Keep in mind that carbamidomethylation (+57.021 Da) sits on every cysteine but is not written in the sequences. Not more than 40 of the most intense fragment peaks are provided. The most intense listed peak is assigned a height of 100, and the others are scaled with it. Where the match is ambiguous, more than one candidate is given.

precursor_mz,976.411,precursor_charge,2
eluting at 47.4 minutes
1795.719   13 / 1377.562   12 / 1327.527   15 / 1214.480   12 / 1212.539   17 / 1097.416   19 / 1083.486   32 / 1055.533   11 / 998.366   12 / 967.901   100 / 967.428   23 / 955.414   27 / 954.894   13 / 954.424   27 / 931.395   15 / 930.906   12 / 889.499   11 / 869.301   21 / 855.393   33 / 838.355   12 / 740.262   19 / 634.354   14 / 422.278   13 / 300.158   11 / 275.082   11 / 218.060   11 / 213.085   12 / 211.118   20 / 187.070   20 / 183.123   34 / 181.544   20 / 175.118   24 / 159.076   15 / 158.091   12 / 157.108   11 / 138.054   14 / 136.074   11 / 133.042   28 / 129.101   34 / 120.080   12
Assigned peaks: y1 175.118, y6 740.262, y7 869.301, y8 998.366, y9 1097.416, y11 1327.527, y15 1795.719, b7 855.393, b10 1212.539, y1-H2O 157.108, y1-NH3 158.091, b2-NH3 211.118, precursor-NH3^2 967.901, int(CG) 218.060, imm(F) 120.080, imm(C(cam)) 133.042, imm(Y) 136.074
Call: RAFSYTEVEECGCMGR (prob. 90%)
Matched intensity: 48% | Cleavages seen: 7 of 15 | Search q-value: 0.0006 | Species: Homo sapiens

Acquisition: Organism: Homo sapiens. The peptides come from proteins digested with trypsin. Instrument: Orbitrap Eclipse; fragmentation: HCD.